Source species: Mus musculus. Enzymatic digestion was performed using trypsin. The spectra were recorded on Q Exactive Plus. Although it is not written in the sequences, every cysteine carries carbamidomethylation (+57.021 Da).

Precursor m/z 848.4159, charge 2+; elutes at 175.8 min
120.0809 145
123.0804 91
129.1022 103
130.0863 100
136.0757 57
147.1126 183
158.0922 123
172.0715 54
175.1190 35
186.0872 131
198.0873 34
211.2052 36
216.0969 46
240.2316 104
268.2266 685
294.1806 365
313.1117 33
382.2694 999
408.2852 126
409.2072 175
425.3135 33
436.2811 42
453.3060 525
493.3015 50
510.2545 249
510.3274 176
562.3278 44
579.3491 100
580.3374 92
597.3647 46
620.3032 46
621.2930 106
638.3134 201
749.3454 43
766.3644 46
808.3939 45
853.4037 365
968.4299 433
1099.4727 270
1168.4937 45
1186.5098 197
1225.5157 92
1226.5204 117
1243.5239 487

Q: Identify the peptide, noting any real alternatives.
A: (myr)-GNAGSMDSQQTDFK (prob. 85%)

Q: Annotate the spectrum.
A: 147.1126 -> y1 +K, 294.1806 -> y2 +F, 409.2072 -> y3 +D, 510.2545 -> y4 +T, 638.3134 -> y5 +Q, 766.3644 -> y6 +Q, 853.4037 -> y7 +S, 968.4299 -> y8 +D, 1099.4727 -> y9 +M, 1186.5098 -> y10 +S, 1243.5239 -> y11 +G, 268.2266 -> b1 +(myr)-G, 382.2694 -> b2 +N, 453.3060 -> b3 +A, 510.3274 -> b4 +G, 597.3647 -> b5 +S, 129.1022 -> y1-H2O, 130.0863 -> y1-NH3, 620.3032 -> y5-H2O, 621.2930 -> y5-NH3, 749.3454 -> y6-NH3, 1168.4937 -> y10-H2O, 1225.5157 -> y11-H2O, 436.2811 -> b3-NH3, 493.3015 -> b4-NH3, 579.3491 -> b5-H2O, 580.3374 -> b5-NH3, 240.2316 -> a1, 425.3135 -> a3, 158.0922 -> int(NA-CO), 186.0872 -> int(NA), 198.0873 -> int(SQ-H2O), 216.0969 -> int(SQ), 120.0809 -> imm(F), 1226.5204 -> y11-H2O+i

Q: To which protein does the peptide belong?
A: Formin-like protein 2 (Fmnl2, A2APV2), residues 2 to 15.

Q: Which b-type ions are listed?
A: b1, b2, b3, b4 and b5.

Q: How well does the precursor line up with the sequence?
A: Error in ppm: -0.8 (calculated m/z 848.4165).

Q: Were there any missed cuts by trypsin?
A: No site was missed.